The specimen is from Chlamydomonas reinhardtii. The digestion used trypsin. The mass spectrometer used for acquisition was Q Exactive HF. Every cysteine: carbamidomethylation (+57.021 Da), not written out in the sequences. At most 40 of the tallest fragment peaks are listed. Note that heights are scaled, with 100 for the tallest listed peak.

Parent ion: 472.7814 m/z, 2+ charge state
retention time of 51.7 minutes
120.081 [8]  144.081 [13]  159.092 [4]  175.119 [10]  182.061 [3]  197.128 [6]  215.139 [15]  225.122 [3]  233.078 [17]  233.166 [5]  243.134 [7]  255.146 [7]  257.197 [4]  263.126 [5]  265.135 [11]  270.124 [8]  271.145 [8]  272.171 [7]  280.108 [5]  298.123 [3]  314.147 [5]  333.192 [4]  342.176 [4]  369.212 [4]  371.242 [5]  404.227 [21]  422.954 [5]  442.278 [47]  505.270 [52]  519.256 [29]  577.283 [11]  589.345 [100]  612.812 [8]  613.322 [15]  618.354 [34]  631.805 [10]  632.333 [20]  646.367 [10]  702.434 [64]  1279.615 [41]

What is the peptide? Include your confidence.
ELLFAVPR (0.99)

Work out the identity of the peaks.
120.08 [Imm-F], 175.12 [y1], 197.13 [internal VP], 215.14 [a2], 225.12 [b2-H2O], 243.13 [b2], 255.15 [y2-NH3], 272.17 [y2], 371.24 [y3], 442.28 [y4], 589.35 [y5], 702.43 [y6]